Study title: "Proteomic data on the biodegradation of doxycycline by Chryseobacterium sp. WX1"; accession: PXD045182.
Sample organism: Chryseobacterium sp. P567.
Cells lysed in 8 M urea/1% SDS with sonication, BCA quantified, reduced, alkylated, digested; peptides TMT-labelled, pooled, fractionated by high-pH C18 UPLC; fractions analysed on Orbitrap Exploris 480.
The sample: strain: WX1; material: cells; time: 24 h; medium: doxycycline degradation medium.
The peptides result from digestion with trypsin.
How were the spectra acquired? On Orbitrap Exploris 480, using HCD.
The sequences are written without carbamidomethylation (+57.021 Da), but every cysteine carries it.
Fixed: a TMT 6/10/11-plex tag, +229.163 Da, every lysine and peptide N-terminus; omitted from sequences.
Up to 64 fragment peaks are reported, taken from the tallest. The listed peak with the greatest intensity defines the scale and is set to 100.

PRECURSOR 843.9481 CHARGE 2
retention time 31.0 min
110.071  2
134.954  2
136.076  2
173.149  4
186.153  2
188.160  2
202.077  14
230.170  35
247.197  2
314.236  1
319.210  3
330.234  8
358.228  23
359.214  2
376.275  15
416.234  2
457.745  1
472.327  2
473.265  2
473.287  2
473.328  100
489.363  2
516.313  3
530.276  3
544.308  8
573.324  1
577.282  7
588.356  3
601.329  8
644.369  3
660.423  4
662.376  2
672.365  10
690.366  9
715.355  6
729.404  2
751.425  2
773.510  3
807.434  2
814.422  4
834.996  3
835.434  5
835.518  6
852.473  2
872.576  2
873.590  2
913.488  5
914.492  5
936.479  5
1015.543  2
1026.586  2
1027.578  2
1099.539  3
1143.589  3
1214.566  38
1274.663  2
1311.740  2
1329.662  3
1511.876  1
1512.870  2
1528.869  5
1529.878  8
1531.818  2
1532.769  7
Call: QWGAYTYDPK
P(correct): 99%
PTMs: only the fixed ones | Calculated mass: 1685.8819 Da | Intensity explained: 66% | Bonds covered: 9 of 9 | Neutral mass: 1685.882 Da | Termini: one end was not made by the enzyme | Order not fixed by the main ion series: none
Annotated peaks: [(473.328, "y2"), (1214.566, "b8"), (230.170, "intact tag"), (358.228, "b1"), (376.275, "y1"), (672.365, "b4"), (330.234, "a1"), (601.329, "b3"), (544.308, "b2"), (835.434, "b5"), (936.479, "b6"), (516.313, "a2"), (1329.662, "y9"), (644.369, "a4"), (1099.539, "b7"), (588.356, "y3"), (1143.589, "y8"), (807.434, "a5"), (136.076, "Imm-Y"), (751.425, "y4"), (852.473, "y5")]